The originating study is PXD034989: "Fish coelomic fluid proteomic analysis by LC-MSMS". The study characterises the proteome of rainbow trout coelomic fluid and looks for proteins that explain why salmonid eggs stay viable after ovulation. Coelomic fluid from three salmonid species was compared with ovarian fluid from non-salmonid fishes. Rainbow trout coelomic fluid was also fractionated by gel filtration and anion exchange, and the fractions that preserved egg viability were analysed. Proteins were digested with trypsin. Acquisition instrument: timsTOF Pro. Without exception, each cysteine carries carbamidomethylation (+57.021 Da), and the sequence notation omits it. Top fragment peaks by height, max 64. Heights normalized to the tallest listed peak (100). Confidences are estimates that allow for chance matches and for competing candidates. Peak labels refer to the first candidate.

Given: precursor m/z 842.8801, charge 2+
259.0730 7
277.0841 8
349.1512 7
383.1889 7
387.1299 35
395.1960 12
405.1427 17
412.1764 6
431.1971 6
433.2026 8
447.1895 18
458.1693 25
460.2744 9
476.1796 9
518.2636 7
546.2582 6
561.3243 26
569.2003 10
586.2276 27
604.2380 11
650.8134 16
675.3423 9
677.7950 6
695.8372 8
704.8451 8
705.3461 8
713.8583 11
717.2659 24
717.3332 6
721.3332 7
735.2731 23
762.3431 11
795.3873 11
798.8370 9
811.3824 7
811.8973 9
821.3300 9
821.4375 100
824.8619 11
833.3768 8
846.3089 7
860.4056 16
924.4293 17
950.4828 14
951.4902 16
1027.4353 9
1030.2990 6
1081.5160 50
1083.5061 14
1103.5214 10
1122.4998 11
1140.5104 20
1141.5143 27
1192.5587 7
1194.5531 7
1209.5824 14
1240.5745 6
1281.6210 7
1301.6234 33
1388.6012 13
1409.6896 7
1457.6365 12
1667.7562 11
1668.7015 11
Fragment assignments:
y7	821.4375
y9	1081.5160
b3-18	387.1299
b5-18	586.2276
y5	561.3243
b4-18	458.1693
b6-18	717.2659
b6	735.2731
b3	405.1427
y8 isotope	951.4902
y8	950.4828
y10	1209.5824
b5	604.2380
y4	460.2744
b4	476.1796
y12(2+) isotope	705.3461
y12-18(2+)	695.8372
y12(2+)	704.8451
b2	277.0841
y10-17	1192.5587
b2-18	259.0730
b7-18	846.3089
Peptide call: EM[+15.9949]QAQMEPYTAEIK
Probability correct: 99%
Theoretical neutral mass: 1683.7484 Da | Mass error: -1.6 ppm | Matched intensity: 50% | Backbone bonds with an ion: 8 of 13
Probably co-isolated: VEAMVTEEGTEITM[+15.9949]K/2 at m/z 842.39, with y3 395.1960, b4 431.1971, y7 795.3873, y8 924.4293